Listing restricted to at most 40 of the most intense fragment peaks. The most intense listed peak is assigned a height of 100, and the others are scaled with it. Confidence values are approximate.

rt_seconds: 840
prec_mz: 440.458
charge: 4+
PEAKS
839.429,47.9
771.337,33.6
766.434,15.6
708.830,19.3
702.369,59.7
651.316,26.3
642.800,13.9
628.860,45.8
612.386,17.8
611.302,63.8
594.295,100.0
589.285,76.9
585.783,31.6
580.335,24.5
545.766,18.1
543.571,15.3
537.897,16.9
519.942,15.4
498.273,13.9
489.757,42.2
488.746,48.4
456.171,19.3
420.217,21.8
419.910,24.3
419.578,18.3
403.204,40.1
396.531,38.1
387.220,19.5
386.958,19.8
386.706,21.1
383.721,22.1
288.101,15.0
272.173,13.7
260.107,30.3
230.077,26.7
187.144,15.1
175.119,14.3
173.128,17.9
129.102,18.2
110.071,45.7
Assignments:
- y1+ +R, 175.119
- y3+ +NN, 403.204
- y4+ +W, 589.285
- y5+ +L, 702.369
- y6+ +H, 839.429
- y6++, 420.217
- y7++ +H, 488.746
- y8++ +N, 545.766
- y9++ +P, 594.295
- y9+++, 396.531
- y10++ +N, 651.316
- y11++ +D, 708.830
- y9-NH3++, 585.783
- y10-NH3++, 642.800
- internal-ND, 230.077
- H immonium, 110.071
Likeliest peptide: INDDNPNHHLWNNR (0.99)
PTMs: none
Molecular formula: C74H107N27O24
Bond coverage: 10 of 13
Protein: Uncharacterized protein (Amuc_1188, B2URC8)
Location: 11-24
Order not shown by the fragments: I1-D3

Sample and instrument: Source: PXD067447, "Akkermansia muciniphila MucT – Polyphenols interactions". Species of origin: Akkermansia muciniphila ATCC BAA-835. The sample: strain: MucT (ATCC BAA-835); material: cells; medium: basal medium; treatment: vehicle control; time: 12 h. Proteins were cut into peptides with trypsin. The instrument in this experiment was Orbitrap Exploris 480; ions were fragmented by HCD.